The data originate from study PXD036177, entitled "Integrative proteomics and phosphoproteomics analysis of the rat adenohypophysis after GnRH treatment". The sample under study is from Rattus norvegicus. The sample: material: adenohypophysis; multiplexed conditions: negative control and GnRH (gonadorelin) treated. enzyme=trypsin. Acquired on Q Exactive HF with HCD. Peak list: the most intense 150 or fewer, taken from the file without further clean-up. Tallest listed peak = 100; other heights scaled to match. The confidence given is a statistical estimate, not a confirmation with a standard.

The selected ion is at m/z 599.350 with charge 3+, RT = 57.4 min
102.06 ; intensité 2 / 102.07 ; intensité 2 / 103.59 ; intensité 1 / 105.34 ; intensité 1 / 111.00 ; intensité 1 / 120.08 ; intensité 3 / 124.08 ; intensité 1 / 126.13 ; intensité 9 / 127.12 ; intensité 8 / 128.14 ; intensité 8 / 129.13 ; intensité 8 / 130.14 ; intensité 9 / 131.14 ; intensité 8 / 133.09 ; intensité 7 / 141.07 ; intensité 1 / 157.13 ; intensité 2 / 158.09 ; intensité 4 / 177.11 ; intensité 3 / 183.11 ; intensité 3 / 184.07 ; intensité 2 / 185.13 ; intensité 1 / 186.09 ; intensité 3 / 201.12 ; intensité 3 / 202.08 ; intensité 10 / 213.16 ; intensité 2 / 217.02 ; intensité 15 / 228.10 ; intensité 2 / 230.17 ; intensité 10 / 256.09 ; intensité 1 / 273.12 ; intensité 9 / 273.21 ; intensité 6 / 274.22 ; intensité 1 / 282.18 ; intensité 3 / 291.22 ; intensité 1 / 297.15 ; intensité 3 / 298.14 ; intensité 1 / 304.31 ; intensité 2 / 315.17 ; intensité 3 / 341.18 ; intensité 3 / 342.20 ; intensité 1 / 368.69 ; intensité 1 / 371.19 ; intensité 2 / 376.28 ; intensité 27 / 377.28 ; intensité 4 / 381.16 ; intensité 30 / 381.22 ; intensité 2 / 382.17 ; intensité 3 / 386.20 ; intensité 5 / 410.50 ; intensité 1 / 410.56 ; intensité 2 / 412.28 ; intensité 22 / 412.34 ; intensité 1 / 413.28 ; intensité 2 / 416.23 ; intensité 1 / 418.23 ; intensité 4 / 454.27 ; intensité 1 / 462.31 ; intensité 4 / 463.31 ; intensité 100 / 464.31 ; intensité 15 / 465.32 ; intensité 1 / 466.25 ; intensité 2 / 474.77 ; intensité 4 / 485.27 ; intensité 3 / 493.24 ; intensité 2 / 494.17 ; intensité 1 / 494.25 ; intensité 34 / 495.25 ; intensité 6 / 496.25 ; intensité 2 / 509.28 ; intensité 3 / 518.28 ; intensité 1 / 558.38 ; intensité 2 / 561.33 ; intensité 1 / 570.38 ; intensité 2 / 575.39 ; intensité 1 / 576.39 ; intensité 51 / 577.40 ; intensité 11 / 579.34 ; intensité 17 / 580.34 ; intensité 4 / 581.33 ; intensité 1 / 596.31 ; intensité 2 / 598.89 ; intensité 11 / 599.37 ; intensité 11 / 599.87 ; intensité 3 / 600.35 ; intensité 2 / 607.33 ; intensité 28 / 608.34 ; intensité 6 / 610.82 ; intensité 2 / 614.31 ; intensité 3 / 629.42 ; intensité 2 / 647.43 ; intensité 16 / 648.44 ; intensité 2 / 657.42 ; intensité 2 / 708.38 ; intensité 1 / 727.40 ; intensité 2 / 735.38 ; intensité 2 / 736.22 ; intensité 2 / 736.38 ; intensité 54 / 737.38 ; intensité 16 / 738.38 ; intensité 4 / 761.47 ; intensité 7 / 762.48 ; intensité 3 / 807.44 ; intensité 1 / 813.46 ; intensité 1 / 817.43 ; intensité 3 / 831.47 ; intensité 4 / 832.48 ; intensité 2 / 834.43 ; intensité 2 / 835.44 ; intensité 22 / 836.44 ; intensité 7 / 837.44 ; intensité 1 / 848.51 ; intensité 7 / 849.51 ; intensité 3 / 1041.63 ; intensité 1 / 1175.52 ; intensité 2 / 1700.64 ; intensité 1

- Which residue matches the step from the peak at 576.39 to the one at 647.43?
  Delta = 71.04; match: alanine (A) (residue mass 71.04).

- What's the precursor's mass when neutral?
  1795.028 Da, found by subtracting 1.00728 from the m/z and multiplying the difference by 3.

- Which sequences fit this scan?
  (tmt)-C(triox)IIEVLSNALSK(tmt)
Conf.: probable, 90%

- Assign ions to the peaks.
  [(463.31, "y2"), (736.38, "b4"), (576.39, "y3"), (494.25, "b2"), (381.16, "b1"), (607.33, "b3"), (376.28, "y1"), (835.44, "b5"), (579.34, "a3"), (737.38, "b4 M+1"), (647.43, "y4"), (464.31, "y2 M+1"), (577.40, "y3 M+1"), (230.17, "cleaved tag"), (202.08, "int(SN)"), (130.14, "reporter ion"), (126.13, "reporter ion"), (273.12, "int(SNA)"), (127.12, "reporter ion"), (128.14, "reporter ion"), (131.14, "reporter ion"), (129.13, "reporter ion"), (761.47, "y5"), (836.44, "b5 M+1"), (848.51, "y6"), (495.25, "b2 M+1"), (608.34, "b3 M+1"), (386.20, "int(LSNA)"), (158.09, "int(NA-CO)"), (831.47, "y6-NH3"), (738.38, "b4 M+2"), (377.28, "y1 M+1"), (580.34, "a3 M+1"), (183.11, "int(LS-H2O)"), (849.51, "y6 M+1"), (186.09, "int(NA)"), (201.12, "int(LS)"), (315.17, "int(LSN)"), (762.48, "y5 M+1"), (297.15, "int(LSN-H2O)"), (817.43, "b5-H2O"), (382.17, "b1 M+1"), (648.44, "y4 M+1"), (157.13, "int(AL-CO)"), (558.38, "y3-H2O"), (466.25, "a2"), (496.25, "b2 M+2"), (102.06, "imm. E"), (832.48, "y6-NH3 M+1"), (184.07, "int(SN-H2O)"), (213.16, "int(VL)"), (629.42, "y4-H2O"), (465.32, "y2 M+2"), (185.13, "int(AL)"), (708.38, "a4"), (837.44, "b5 M+2"), (342.20, "int(IEV)")]

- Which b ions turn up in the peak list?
  b1, b2, b3, b4 and b5.

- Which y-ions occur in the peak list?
  y1, y2, y3, y4, y5 and y6.